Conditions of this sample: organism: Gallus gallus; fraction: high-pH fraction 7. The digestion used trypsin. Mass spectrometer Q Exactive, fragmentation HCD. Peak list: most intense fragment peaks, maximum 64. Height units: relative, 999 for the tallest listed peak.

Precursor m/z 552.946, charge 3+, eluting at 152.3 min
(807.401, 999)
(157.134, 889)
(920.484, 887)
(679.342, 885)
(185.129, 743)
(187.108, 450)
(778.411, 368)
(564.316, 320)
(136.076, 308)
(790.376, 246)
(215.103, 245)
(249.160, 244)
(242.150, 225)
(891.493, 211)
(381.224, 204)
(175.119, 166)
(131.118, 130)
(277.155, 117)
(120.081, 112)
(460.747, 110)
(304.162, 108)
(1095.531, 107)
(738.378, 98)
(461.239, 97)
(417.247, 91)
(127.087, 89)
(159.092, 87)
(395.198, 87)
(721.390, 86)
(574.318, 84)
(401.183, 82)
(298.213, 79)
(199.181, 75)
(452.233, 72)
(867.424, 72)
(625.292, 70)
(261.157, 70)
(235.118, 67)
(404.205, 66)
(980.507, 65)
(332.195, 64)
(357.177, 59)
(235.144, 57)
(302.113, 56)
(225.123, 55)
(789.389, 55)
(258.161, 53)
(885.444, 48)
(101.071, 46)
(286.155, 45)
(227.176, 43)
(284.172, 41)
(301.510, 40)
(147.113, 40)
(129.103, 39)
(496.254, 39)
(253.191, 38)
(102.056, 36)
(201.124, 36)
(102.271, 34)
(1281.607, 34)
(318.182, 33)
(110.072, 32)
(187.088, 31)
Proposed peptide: LYVWDLEIEDPHK
Confidence: 90%
Also possible: nothing close
Elemental formula: C78H113N17O23 | Theoretical neutral mass: 1655.8195 Da | Bond coverage: 11 of 12 | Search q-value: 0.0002 | From protein: Polycomb protein EED (EED, Q5ZKH3) | Position in protein: 391-403 | Precursor neutral mass: 1655.816 Da | Order taken from the database: L1-Y2
Assigned peaks: 147.113 (y_1), 284.172 (y_2), 381.224 (y_3), 496.254 (y_4), 625.292 (y_5), 738.378 (y_6), 867.424 (y_7), 980.507 (y_8), 1095.531 (y_9), 1281.607 (y_10), 277.155 (b_2), 129.103 (y_1-H2O), 249.160 (a_2), 102.056 (imm E), 110.072 (imm H), 136.076 (imm Y), 159.092 (imm W)
Further peaks fit a co-eluting peptide: ALLQDFLER (2+, m/z 552.81): 175.119 (y_1), 185.129 (b_2), 298.213 (b_3), 304.162 (y_2), 417.247 (y_3), 564.316 (y_4), 679.342 (y_5), 807.401 (y_6), 920.484 (y_7)